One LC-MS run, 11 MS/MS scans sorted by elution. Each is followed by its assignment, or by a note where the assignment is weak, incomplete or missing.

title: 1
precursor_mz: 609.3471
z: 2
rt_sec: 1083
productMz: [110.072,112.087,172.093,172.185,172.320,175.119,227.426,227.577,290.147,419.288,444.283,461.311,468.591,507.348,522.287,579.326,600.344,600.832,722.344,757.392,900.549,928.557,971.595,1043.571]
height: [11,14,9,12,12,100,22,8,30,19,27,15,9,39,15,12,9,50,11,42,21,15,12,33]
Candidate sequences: unidentified

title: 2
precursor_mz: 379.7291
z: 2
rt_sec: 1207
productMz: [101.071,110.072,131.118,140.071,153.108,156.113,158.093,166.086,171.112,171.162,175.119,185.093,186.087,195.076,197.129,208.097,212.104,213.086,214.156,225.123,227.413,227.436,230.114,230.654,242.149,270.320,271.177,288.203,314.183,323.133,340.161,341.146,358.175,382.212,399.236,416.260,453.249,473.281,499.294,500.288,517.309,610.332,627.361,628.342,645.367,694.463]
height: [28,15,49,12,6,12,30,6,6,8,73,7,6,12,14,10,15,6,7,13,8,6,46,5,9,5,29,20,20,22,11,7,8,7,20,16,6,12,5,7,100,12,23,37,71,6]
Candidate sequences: unidentified

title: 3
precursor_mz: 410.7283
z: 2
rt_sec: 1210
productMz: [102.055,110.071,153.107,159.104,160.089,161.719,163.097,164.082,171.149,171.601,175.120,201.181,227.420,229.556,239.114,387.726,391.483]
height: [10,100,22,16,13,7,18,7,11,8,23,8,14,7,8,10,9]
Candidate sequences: unidentified

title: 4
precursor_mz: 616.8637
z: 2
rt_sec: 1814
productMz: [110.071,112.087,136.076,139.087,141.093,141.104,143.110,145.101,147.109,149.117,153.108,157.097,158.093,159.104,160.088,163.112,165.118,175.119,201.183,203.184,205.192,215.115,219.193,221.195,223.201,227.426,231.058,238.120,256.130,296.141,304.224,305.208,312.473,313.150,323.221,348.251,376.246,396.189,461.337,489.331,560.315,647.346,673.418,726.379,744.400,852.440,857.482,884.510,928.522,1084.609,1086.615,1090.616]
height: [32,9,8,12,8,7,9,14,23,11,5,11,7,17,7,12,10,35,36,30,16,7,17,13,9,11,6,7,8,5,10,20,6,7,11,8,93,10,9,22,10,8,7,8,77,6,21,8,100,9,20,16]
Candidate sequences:
1. (+304.21)-ALPSAGTVGR 80%
Fragment matches:
* 112.087 = imm(R-NH3)
* 158.093 = y1-NH3
* 175.119 = y1
* 215.115 = y2-NH3
* 238.120 = int(PSA-H2O)
* 256.130 = int(PSA)
* 313.150 = int(PSAG)
* 348.251 = a1
* 376.246 = b1
* 461.337 = a2
* 489.331 = b2
* 560.315 = y6
* 647.346 = y7
* 673.418 = b4
* 744.400 = y8
* 857.482 = y9
* 884.510 = b7-H2O

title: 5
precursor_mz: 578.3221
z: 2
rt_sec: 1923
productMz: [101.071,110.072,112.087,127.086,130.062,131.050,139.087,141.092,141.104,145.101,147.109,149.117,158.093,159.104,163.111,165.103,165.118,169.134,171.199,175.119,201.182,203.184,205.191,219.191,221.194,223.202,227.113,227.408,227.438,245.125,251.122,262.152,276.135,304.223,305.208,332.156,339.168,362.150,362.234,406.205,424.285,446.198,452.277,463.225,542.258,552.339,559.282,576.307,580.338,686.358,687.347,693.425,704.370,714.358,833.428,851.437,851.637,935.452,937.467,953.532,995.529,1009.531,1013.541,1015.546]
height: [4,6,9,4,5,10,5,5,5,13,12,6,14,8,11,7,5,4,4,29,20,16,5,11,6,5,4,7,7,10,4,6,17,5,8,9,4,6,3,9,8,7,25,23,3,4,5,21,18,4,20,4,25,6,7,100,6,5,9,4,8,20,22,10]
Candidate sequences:
1. (+304.21)-FQLGGSSR 90%
Calculated mass: 1154.6351 Da; Precursor error: -4.7 ppm; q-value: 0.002; Order not shown by the fragments: G5-S6
Fragment matches:
* 101.071 = imm(Q)
* 112.087 = imm(R-NH3)
* 158.093 = y1-NH3
* 175.119 = y1
* 245.125 = y2-NH3
* 262.152 = y2
* 332.156 = y3-NH3
* 406.205 = y4
* 424.285 = a1
* 446.198 = y5-NH3
* 452.277 = b1
* 463.225 = y5
* 552.339 = a2
* 559.282 = y6-NH3
* 576.307 = y6
* 580.338 = b2
* 686.358 = y7-H2O
* 687.347 = y7-NH3
* 693.425 = b3
* 704.370 = y7

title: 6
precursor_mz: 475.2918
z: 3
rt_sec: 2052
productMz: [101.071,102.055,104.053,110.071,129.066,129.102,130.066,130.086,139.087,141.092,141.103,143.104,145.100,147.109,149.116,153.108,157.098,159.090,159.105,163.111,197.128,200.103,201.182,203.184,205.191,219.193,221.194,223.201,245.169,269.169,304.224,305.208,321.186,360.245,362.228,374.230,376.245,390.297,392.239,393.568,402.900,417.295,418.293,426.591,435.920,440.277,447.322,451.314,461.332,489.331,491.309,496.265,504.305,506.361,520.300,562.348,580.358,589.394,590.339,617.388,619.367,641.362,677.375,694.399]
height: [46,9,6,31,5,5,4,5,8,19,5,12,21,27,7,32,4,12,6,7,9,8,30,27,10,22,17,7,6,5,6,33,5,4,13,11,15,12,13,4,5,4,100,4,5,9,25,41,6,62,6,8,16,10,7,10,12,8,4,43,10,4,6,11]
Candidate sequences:
1. (+304.21)-LAQLNEK(+304.21) 90%
Calculated mass: 1422.8656 Da; Precursor error: -8.4 ppm; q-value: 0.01; Order not shown by the fragments: none
Fragment matches:
* 101.071 = imm(Q)
* 102.055 = imm(E)
* 305.208 = cleaved tag
* 390.297 = a1
* 418.293 = b1
* 451.314 = y1
* 461.332 = a2
* 489.331 = b2
* 562.348 = y2-H2O
* 580.358 = y2
* 589.394 = a3
* 617.388 = b3
* 677.375 = y3-NH3
* 694.399 = y3

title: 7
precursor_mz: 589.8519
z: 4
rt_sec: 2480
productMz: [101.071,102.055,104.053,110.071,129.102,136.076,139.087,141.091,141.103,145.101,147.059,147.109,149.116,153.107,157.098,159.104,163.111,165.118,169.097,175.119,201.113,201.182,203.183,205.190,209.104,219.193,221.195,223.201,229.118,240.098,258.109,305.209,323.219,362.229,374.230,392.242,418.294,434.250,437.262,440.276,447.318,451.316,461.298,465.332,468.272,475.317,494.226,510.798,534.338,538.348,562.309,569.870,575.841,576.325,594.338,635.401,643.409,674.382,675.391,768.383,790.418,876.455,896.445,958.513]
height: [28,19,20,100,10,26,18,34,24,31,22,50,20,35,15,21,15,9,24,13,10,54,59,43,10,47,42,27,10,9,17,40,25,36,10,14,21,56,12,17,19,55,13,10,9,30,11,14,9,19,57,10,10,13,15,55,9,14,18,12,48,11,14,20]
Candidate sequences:
1. (+304.21)-EQIDPALFAK(+304.21)PSK(+304.21) 99%
Calculated mass: 2355.3930 Da; Precursor error: -6.2 ppm; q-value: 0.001; Order not shown by the fragments: P5-A6, A9-K10
Fragment matches:
* 101.071 = imm(Q)
* 102.055 = imm(E)
* 305.209 = cleaved tag
* 434.250 = b1
* 451.316 = y1
* 538.348 = y2
* 562.309 = b2
* 569.870 = y5++
* 635.401 = y3
* 643.409 = y6++
* 675.391 = b3
* 790.418 = b4
* 958.513 = b6

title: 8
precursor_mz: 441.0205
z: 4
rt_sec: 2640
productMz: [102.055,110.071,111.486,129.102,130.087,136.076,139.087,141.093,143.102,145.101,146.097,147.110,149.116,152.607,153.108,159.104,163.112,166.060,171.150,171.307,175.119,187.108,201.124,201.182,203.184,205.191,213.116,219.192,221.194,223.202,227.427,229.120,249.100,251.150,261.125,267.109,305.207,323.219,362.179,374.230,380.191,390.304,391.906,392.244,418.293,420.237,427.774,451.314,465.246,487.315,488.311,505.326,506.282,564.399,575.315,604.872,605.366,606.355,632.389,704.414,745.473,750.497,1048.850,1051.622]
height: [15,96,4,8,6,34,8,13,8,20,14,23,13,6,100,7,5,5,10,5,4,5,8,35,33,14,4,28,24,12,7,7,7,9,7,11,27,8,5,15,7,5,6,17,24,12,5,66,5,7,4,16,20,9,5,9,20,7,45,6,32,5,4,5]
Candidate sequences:
1. (+304.21)-IVDIHELSVK(+304.21) 75%
Fragment matches:
* 102.055 = imm(E)
* 110.071 = imm(H)
* 362.179 = int(IHE-H2O)
* 380.191 = int(IHE)
* 390.304 = a1
* 418.293 = b1
* 451.314 = y1
* 465.246 = int(VDIH)
* 506.282 = b6++
* 606.355 = b8++
* 632.389 = b3
* 745.473 = b4
* 750.497 = y4

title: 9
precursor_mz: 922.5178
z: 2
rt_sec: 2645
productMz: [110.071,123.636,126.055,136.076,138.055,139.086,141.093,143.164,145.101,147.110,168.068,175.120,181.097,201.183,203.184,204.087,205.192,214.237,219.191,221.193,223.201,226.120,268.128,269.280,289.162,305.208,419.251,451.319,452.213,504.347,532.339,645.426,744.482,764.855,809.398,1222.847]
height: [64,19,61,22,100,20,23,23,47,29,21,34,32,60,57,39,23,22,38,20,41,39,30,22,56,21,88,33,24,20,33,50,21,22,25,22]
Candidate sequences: unassigned

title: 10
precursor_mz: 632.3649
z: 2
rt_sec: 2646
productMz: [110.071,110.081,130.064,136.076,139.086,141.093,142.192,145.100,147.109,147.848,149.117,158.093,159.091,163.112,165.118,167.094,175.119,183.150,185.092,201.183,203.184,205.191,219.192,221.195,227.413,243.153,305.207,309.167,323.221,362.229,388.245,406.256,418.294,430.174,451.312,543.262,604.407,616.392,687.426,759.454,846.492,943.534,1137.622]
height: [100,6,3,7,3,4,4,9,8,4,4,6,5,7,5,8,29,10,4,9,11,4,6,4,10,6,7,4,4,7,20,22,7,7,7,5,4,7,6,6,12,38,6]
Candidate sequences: unknown

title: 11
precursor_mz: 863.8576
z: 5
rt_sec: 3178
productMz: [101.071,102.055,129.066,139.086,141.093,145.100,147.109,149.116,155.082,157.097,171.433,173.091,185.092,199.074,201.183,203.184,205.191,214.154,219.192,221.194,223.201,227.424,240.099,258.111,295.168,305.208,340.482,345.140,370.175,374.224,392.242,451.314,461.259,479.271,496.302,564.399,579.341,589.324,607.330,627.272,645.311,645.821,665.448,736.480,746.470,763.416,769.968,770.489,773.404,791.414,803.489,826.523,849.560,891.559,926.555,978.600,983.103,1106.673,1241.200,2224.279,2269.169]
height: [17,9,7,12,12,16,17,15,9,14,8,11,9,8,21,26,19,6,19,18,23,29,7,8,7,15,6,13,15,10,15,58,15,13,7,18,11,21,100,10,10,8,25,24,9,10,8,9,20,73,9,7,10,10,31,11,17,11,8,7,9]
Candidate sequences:
1. (+304.21)-SSQPSPGTNEQSSATAGDSEQIAELK(+304.21)QELATLK(+304.21) 90%
Calculated mass: 4314.2595 Da; Precursor error: -1.8 ppm; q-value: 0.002; Order not shown by the fragments: P4-S5, P6-A16, G17-Q21, A23-E24, L25-K26
Fragment matches:
* 101.071 = imm(Q)
* 102.055 = imm(E)
* 129.066 = int(AG)
* 155.082 = int(PG)
* 157.097 = int(PS-CO)
* 173.091 = int(AT)
* 185.092 = int(PS)
* 305.208 = cleaved tag
* 345.140 = int(TNE)
* 392.242 = b1
* 451.314 = y1
* 461.259 = b2-H2O
* 479.271 = b2
* 564.399 = y2
* 579.341 = a3
* 589.324 = b3-H2O
* 607.330 = b3
* 627.272 = int(PGTNEQ)
* 665.448 = y3
* 736.480 = y4
* 746.470 = int(AELK(+304.21))
* 763.416 = a5
* 773.404 = b5-H2O
* 791.414 = b5
* 803.489 = int(ELK(+304.21)Q)
* 826.523 = y9++
* 849.560 = y5
* 926.555 = y11++
* 978.600 = y6
* 983.103 = y12++
* 1106.673 = y7
* 1241.200 = y17++

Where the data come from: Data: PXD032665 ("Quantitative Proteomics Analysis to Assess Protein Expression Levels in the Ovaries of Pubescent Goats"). The sample was prepared from Capra hircus. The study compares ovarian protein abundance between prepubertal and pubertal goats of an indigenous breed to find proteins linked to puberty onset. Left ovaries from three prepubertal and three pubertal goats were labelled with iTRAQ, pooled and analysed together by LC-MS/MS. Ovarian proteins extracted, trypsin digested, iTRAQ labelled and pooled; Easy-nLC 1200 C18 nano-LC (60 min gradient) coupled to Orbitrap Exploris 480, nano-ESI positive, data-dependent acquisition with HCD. Sample conditions: strain: Anhui white goat; material: ovary; itraq mix: prepubertal and pubertal ovaries. Proteins were subjected to digestion with trypsin.